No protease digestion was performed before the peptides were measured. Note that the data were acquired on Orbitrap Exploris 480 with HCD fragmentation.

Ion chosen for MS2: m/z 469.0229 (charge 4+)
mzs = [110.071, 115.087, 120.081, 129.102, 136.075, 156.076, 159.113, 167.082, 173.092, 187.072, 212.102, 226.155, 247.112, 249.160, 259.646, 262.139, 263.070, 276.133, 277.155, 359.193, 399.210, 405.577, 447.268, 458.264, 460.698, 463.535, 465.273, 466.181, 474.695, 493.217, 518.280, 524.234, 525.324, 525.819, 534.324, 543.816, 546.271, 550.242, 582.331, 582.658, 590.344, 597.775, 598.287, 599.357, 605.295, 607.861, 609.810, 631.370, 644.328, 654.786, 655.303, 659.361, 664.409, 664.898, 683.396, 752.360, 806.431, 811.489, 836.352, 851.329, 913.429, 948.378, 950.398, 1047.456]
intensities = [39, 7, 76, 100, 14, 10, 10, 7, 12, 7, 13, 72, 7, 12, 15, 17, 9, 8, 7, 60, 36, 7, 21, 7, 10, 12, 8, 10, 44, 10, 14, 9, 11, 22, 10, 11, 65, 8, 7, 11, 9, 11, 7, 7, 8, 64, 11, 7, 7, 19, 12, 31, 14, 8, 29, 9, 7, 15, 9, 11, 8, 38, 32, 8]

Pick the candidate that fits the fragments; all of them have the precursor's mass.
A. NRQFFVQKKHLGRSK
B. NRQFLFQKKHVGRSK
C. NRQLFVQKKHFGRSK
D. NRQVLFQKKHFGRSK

Best fit: B
Number of matched b and y ions: 4 for A, 10 for B, 5 for C and 2 for D.

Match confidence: 0.99
Explained peaks: 110.071 Imm-H; 120.081 Imm-F; 129.102 y1-H2O; 399.210 b3; 405.577 y10^3; 447.268 y4; 525.324 y9-H2O^2; 534.324 y9^2; 607.861 y10^2; 631.370 a5; 659.361 b5; 664.409 y11^2; 683.396 y6; 806.431 b6; 811.489 y7